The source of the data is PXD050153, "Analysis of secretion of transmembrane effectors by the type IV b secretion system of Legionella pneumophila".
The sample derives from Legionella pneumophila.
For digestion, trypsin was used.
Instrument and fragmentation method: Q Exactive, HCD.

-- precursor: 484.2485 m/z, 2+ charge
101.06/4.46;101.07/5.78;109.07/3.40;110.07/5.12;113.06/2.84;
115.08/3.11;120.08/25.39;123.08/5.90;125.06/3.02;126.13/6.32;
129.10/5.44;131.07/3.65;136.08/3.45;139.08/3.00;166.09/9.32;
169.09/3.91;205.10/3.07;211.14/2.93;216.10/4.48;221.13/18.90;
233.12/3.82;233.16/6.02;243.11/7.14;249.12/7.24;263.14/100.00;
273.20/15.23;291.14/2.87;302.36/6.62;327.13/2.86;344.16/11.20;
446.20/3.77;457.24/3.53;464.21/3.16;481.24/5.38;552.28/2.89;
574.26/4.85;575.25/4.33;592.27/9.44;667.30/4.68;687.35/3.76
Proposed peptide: TFTNQLPF
Confidence: very strong, 99%
PTMs: none | Calculated monoisotopic mass: 966.4811 Da | Error: +1.4 ppm | Bonds covered: 5 of 7 | Measured neutral mass: 966.482 Da | Cleavage: one end was not made by the enzyme | Residues whose order the peaks leave open: T1-F2, T3-N4
Ion assignments:
* 101.07 = imm Q
* 120.08 = imm F
* 166.09 = y1
* 211.14 = internal LP
* 216.10 = internal TN
* 221.13 = a2
* 243.11 = internal NQ
* 249.12 = b2
* 263.14 = y2
* 344.16 = internal TNQ
* 446.20 = b4-H2O
* 457.24 = internal TNQL
* 464.21 = b4
* 574.26 = b5-H2O
* 575.25 = b5-NH3
* 592.27 = b5
* 687.35 = b6-H2O